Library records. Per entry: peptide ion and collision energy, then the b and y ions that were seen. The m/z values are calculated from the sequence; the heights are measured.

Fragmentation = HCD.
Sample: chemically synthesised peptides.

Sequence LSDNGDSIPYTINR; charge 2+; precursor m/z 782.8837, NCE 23
175.119 2 y1
201.123 2 b2
289.162 5 y2
316.150 2 b3
402.246 3 y3
430.193 3 b4
487.215 2 b5
503.294 5 y4
602.242 6 b6
666.357 2 y5
682.826 1 y12++
689.274 4 b7
726.342 2 y13++
763.410 100 y6
802.358 15 b8
876.494 6 y7
963.526 8 y8
1078.553 3 y9
1135.574 5 y10
1249.617 3 y11
1364.644 2 y12

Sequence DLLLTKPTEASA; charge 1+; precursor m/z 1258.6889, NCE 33
229.118 50 b2
342.202 100 b3
377.167 1 y4
455.286 26 b4
556.334 20 b5
575.267 26 y6
684.429 1 b6
703.362 21 y7
781.482 3 b7
804.410 9 y8
917.494 3 y9
1011.572 2 b9
1030.578 1 y10
1082.609 2 b10
1143.662 1 y11

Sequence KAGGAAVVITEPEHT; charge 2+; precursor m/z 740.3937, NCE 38
200.139 8 b2
257.124 100 y2
257.161 5 b3
314.182 2 b4
327.700 1 b8++
385.219 10 b5
386.167 7 y3
434.766 1 b10++
456.257 19 b6
483.220 54 y4
555.325 26 b7
612.262 4 y5
654.393 18 b8
713.310 7 y6
767.477 6 b9
826.394 5 y7
868.525 2 b10
925.463 4 y8
997.568 4 b11
1024.531 2 y9
1095.568 2 y10
1223.663 2 b13